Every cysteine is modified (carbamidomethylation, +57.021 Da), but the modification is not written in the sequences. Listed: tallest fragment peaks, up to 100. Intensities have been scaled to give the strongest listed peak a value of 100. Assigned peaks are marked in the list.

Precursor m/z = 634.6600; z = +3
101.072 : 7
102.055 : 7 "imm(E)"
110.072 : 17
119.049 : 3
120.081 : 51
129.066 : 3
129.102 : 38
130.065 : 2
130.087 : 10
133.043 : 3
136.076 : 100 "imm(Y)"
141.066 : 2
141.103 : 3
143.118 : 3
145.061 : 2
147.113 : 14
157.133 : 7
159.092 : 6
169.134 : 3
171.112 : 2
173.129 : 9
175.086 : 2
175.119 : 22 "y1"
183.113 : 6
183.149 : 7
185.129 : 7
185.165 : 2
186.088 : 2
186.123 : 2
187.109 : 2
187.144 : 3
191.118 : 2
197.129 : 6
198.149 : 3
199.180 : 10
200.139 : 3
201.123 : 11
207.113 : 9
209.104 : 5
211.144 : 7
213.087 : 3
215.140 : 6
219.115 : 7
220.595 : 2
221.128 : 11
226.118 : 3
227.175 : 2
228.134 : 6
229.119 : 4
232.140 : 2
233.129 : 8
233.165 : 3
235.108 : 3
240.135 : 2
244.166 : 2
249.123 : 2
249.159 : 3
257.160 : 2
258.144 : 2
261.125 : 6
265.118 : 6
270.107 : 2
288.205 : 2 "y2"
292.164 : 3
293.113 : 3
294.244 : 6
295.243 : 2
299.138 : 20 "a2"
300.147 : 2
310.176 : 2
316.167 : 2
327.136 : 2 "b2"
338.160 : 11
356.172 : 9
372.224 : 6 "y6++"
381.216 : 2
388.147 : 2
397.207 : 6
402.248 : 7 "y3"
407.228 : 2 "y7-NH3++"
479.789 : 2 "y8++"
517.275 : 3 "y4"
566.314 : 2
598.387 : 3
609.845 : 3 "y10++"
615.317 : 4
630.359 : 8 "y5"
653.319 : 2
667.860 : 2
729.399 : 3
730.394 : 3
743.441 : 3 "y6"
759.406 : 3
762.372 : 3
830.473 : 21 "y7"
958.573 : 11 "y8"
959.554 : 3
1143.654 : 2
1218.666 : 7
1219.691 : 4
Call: YYELDPYKSLLDNLR (99%)
Modified residues: none | Chemical formula: C88H132N20O27 | Order taken from the database: E3-D5, P6-Y7

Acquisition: This sample is of Homo sapiens origin. The sample: strain: HUVEC (primary human umbilical vein endothelial cells); material: endothelial cells; treatment: interleukin 1-beta; extract: nuclear protein fraction; method: label-free DDA, Q Exactive. The protease used was trypsin. Method used for fragmentation: HCD.